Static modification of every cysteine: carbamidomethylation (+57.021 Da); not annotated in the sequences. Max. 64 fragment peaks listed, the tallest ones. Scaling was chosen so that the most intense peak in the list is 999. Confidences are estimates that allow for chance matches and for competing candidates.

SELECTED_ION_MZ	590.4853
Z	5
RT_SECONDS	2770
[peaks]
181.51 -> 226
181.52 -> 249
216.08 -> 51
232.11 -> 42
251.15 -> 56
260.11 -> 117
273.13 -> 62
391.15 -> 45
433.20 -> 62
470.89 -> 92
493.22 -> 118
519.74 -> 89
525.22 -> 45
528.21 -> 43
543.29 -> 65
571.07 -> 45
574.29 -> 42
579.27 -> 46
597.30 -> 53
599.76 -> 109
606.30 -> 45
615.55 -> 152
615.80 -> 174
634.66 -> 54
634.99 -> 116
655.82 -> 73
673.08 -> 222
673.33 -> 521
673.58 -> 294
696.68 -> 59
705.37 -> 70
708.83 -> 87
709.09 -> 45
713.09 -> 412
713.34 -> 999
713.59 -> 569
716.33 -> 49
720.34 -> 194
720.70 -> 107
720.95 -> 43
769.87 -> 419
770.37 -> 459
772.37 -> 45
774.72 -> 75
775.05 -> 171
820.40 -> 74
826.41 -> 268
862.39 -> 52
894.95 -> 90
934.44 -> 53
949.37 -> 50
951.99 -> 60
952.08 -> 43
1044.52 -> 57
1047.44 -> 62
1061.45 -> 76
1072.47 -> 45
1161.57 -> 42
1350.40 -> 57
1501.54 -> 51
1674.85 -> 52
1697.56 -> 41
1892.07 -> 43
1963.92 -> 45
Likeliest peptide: VCMVHYAGELHIVEYGRNDVLGTCR (prob. 0.99)
PTMs: only the fixed ones
Calculated monoisotopic mass: 2947.3891 Da
Intensity explained: 35%
Backbone bonds with an ion: 16 of 24
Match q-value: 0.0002
Organism: Chlamydomonas reinhardtii
Measured neutral mass: 2947.390 Da
Interpreted peaks:
a2	232.11
b2	260.11
b3	391.15
b11+++	433.20
b12+++	470.89
y4	493.22
internal-CMVH	528.21
y10++	574.29
y5	606.30
y16+++	634.66
y16+++ M+1	634.99
y11++	655.82
y18+++	696.68
y6	705.37
y12++	720.34
y13++	769.87
y13++ M+1	770.37
y20+++	774.72
y20+++ M+1	775.05
y7	820.40
y14++	826.41
y15++	894.95
y8	934.44
y18++	1044.52
b9	1047.44
y20++	1161.57

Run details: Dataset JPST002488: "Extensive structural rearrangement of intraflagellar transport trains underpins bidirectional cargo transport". Species of origin: Chlamydomonas reinhardtii. Sample conditions: strain: CC-4422 (dhc1b-3, mt+); genotype: dhc1b-3 temperature-sensitive dynein-2 heavy chain mutant; material: cilia; treatment: 34 °C for 10 hours, in situ DSSO cross-linking; medium: Tris-acetate-phosphate (TAP); extract: DSSO cross-linked peptides, size exclusion chromatography fraction; fraction: SEC C4. Proteins were cut into peptides with trypsin. Analysis was carried out on Orbitrap Eclipse.